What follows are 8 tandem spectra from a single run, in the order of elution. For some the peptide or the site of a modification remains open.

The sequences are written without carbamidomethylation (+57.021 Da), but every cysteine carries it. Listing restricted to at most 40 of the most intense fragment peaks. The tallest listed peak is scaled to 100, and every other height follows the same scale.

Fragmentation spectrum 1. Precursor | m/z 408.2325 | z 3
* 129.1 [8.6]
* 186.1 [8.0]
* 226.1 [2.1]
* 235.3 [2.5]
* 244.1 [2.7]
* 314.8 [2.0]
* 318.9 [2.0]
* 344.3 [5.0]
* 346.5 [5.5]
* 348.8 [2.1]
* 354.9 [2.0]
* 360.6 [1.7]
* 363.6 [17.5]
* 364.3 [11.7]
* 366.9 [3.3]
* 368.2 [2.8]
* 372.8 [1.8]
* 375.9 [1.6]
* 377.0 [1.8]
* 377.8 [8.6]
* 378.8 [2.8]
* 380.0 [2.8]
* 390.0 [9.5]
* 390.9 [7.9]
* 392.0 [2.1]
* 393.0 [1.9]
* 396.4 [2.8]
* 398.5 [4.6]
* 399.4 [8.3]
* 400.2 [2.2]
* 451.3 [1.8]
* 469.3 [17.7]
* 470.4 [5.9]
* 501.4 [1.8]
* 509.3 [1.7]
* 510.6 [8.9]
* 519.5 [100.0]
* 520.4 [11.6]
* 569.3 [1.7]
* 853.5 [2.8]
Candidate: GKPSS[Dehydrated]DTVPKPK [0.15] or GKPSSDT[Dehydrated]VPKPK [0.10] or GKPSSD[Dehydrated]TVPKPK [0.10]
The peaks do not settle the modification site.
Assigned peaks, assuming the first:
519.5 y10^2+
469.3 y4
510.6 y10-H2O^2+ or y10-NH3^2+
377.8 b8^2+
129.1 y1-H2O
186.1 b2
470.4 y4 isotope
853.5 y8
244.1 y2
235.3 y4^2+
226.1 y2-H2O

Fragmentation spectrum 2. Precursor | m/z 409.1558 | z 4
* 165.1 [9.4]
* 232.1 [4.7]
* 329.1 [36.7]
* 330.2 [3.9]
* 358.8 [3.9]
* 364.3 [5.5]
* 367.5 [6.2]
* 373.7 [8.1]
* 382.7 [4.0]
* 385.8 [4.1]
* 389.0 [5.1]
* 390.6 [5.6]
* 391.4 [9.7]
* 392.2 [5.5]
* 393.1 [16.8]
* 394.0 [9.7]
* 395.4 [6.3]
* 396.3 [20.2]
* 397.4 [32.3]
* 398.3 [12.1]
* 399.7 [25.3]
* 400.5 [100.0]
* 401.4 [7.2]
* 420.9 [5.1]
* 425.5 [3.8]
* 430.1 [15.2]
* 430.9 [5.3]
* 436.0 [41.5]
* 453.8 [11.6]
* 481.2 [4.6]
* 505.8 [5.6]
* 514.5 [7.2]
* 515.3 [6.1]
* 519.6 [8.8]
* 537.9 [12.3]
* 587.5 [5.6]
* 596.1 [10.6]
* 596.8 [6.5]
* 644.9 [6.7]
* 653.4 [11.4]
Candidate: not identified

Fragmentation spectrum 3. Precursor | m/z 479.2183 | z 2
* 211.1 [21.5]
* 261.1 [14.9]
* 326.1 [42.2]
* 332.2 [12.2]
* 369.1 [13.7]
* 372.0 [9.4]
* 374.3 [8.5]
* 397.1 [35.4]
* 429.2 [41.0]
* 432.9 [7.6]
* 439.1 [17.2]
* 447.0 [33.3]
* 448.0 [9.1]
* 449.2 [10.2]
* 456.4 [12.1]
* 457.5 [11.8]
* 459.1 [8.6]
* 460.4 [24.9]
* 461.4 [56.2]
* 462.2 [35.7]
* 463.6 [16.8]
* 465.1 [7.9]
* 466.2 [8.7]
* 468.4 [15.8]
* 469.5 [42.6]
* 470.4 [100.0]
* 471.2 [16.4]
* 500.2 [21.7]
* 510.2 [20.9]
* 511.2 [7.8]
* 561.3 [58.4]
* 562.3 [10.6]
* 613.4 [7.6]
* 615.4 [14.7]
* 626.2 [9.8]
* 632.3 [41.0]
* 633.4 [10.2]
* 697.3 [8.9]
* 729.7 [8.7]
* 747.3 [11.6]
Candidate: LD[Dehydrated]DANDAGGK [0.85]
Mass error: +2.2 ppm; Bonds covered: 6 of 9
Assigned peaks:
470.4 p-H2O^2+
561.3 y6
326.1 b3
632.3 y7
397.1 b4
447.0 y5
211.1 b2
261.1 y3
369.1 a4
332.2 y4
747.3 y8
562.3 y6 isotope
633.4 y7 isotope
626.2 b6
448.0 y5 isotope
697.3 b7
374.3 y8^2+
511.2 b5

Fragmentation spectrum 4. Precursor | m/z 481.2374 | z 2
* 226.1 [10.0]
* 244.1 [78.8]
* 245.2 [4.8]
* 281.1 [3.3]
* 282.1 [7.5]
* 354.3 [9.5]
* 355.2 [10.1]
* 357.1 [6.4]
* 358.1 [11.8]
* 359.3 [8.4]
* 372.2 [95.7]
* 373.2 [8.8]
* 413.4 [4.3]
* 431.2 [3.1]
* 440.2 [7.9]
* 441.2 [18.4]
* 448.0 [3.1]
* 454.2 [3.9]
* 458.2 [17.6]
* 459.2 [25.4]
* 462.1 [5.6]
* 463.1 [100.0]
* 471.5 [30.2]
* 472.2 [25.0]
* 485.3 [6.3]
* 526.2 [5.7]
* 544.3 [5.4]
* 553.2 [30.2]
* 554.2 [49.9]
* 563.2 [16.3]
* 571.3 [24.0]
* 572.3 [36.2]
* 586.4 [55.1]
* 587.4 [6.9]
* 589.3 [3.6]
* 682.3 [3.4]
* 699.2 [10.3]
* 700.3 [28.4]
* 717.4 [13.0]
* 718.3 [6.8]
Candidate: EN[Deamidated]MTLQPK [0.98]
Mass error: +1.7 ppm; Bonds covered: 5 of 7
Assigned peaks:
372.2 y3
244.1 y2
586.4 y5
572.3 b5-H2O
700.3 b6-H2O or y6-NH3
459.2 b4-H2O
717.4 y6
358.1 b3-H2O
355.2 y3-NH3
226.1 y2-H2O
354.3 y3-H2O
373.2 y3 isotope
587.4 y5 isotope
485.3 y4

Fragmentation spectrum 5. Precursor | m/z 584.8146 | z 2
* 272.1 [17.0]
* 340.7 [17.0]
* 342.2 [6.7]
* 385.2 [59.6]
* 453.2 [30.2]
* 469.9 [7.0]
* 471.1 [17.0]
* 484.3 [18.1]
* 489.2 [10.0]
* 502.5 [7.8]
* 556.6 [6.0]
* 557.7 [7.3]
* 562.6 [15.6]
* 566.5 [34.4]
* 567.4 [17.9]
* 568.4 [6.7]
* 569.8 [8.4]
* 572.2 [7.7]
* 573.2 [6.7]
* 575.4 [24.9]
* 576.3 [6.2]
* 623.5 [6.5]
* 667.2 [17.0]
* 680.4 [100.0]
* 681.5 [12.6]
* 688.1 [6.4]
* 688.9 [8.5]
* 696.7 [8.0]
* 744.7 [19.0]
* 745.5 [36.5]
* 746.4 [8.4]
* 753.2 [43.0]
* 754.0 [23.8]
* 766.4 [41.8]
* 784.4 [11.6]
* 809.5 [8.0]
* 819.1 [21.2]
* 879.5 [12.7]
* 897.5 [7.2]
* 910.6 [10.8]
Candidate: EETEPVVIPR [0.99]
Mass error: +0.9 ppm; Bonds covered: 6 of 9
Assigned peaks:
680.4 y6
385.2 y3
766.4 b7-H2O
484.3 y4
471.1 b4-H2O
272.1 y2
667.2 b6-H2O
340.7 y6^2+
879.5 b8-H2O
681.5 y6 isotope
784.4 b7
910.6 y8
489.2 b4
809.5 y7
897.5 b8
342.2 b3-H2O

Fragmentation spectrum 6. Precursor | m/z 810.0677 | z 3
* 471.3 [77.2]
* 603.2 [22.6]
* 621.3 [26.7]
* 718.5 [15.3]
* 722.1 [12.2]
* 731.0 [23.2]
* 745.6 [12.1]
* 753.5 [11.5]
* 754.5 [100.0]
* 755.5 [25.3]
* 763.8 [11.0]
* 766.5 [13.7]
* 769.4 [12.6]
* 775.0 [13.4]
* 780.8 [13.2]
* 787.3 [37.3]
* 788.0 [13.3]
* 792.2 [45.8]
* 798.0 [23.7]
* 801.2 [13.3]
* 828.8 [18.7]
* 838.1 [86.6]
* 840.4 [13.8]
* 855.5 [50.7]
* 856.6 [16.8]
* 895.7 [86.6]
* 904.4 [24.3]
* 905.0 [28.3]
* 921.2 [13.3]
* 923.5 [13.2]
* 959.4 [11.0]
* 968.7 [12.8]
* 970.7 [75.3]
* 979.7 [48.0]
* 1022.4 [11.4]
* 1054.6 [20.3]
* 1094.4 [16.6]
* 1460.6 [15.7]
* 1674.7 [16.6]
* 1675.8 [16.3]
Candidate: EEFSGAPVEGAGEEALTPSVPINK [0.90]
Mass error: +0.3 ppm; Bonds covered: 5 of 23
Assigned peaks:
754.5 y7
838.1 b17^2+
895.7 y18-H2O^2+
471.3 y4
970.7 b20-H2O^2+
855.5 y8
979.7 b20^2+
787.3 b16^2+
621.3 b6
755.5 y7 isotope
904.4 y18^2+
731.0 b15^2+
603.2 b6-H2O
856.6 y8 isotope
1674.7 b17
1675.8 b17 isotope
1460.6 b15
921.2 b19-H2O^2+
968.7 y20^2+ or y9
722.1 b15-H2O^2+

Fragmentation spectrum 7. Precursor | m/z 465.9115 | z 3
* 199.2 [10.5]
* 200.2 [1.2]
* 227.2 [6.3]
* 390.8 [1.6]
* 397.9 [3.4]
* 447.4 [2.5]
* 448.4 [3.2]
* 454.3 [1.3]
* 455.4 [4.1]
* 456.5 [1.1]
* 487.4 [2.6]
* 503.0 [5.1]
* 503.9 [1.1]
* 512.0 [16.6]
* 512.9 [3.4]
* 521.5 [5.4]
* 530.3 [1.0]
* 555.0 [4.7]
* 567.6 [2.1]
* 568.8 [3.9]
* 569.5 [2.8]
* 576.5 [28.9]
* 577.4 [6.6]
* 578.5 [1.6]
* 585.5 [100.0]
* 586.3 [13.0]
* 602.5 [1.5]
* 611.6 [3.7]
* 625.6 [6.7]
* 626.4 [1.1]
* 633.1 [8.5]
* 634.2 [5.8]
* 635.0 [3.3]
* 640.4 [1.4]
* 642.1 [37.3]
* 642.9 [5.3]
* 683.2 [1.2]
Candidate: LLFPAVDDNLLK and a calcium ion in place of two protons (+37.947 Da), position not fixed by the fragments [0.40]
Assigned peaks:
585.5 y10^2+
642.1 y11^2+
576.5 y10-H2O^2+
512.0 y9^2+
199.2 a2
633.1 y11-H2O^2+
227.2 b2
568.8 b10^2+
487.4 y4

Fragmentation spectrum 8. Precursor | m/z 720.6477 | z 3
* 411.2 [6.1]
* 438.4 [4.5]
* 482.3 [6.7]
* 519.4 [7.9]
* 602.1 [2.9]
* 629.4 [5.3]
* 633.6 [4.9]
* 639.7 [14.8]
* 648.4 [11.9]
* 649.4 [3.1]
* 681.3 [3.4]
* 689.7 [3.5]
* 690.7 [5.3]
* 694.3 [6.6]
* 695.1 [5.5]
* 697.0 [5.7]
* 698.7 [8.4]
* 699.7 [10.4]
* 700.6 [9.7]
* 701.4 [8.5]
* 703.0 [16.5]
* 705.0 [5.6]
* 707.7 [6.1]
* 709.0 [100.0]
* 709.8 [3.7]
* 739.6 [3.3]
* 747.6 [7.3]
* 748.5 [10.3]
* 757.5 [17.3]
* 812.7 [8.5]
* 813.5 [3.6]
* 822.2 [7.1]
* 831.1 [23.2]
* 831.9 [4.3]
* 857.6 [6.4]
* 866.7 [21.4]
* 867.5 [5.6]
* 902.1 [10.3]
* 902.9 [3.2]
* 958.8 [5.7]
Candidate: EDLAAFVEELDKVESQER and an iron(III) ion in place of three protons (+52.911 Da), position not fixed by the fragments [0.90]
Assigned peaks:
831.1 y13^2+
866.7 y14^2+
639.7 y16^3+
648.4 y5
902.1 y15^2+
812.7 b14-H2O^2+
519.4 y4
747.6 y6
958.8 y16^2+
629.4 b6-H2O
649.4 y5 isotope

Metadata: The sample is from Homo sapiens. In vitro kinase assay, SDS-PAGE, TOP2B band excised; in-gel reduction (TCEP), alkylation (iodoacetamide), trypsin digestion; nano C18 LC, 60 min gradient; LTQ-Orbitrap Velos Pro, positive mode, top-10 data-dependent CID; Mascot phosphosite search. Recorded for this sample: strain: HEK293 (protein source); material: recombinant deubiquitinated TOP2B protein, gel band; method: nano C18 LC-MS/MS, LTQ-Orbitrap Velos Pro, CID top-10. The sample was digested using trypsin. The method of fragmentation was CID. Low-resolution MS/MS; allow 0.5 m/z on fragment masses.